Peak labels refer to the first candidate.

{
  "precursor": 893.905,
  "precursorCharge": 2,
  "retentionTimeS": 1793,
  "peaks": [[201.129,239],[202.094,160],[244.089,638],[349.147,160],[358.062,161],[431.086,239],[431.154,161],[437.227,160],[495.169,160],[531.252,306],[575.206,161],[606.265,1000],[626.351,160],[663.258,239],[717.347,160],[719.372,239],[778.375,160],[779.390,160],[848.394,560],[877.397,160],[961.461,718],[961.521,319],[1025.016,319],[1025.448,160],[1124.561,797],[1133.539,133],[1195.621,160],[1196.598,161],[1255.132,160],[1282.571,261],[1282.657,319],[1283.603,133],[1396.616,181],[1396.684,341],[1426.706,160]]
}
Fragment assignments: 606.265 [y6], 719.372 [y7], 848.394 [y8], 961.461 [y9], 1124.561 [y10], 1195.621 [y11], 1282.571 [y12], 1396.684 [y13], 244.089 [b2], 663.258 [b6], 531.252 [y5-H2O], 575.206 [b5-NH3], 349.147 [int. FNS]
Proposed sequence: DQFNSAYLELGGMGER
Match confidence: secure
Mods: none | Calculated monoisotopic mass: 1785.7992 Da | Bond coverage: 9 of 15 | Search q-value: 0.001 | Measured neutral mass: 1785.795 Da | Stretches of unproven order: D1-Q2, G11-R16

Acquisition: Species sampled: Opisthorchis viverrini. Sample details: material: 120k extracellular vesicles from adult worm excretory/secretory products; medium: RPMI 1640 with 1% glucose; extract: intravesicular cargo proteins (sonication release); fraction: gel slice 1. Enzymatic digestion was performed using trypsin. Analysis was carried out on TripleTOF 6600.